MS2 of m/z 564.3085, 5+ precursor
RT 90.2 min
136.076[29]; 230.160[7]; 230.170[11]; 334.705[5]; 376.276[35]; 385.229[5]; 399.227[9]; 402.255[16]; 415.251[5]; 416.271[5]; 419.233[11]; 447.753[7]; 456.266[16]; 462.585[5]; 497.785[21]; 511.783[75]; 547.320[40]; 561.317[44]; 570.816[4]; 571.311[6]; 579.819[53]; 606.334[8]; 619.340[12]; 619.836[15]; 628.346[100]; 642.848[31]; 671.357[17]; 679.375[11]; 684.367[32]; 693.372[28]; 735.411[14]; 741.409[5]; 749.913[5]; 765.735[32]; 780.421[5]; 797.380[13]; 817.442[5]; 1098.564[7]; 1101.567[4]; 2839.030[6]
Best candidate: (+229.16)-GQPREPQVYTLPPSREEM(+15.99)TK(+229.16) (highly likely)
Theoretical neutral mass: 2816.4897 Da | Mass error: +5.8 ppm | Backbone bonds with an ion: 10 of 19 | Measured neutral mass: 2816.506 Da | Order taken from the database: G1-Q2, P3-R4, P12-T19
Identified fragments: y1+ 376.276; b2+ 415.251; b4++ 334.705; b5++ 399.227; b6++ 447.753; b7++ 511.783; b8++ 561.317; b9++ 642.848; b10++ 693.372; b11++ 749.913; y2-H2O++ 230.160; b5-NH3+ 780.421; b10-H2O++ 684.367; Imm-Y 136.076; tag ion 230.170

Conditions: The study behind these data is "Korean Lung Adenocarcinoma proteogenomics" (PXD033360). Sample: Homo sapiens. Experimental condition: material: lung tissue; clinical group: never-smoker lung adenocarcinoma without EGFR or ALK alteration; extract: tryptic peptides, high-pH reversed-phase fraction, global proteome; fraction: 10. The enzyme used for digestion was trypsin. Fragment spectra were generated by HCD and measured on Q Exactive.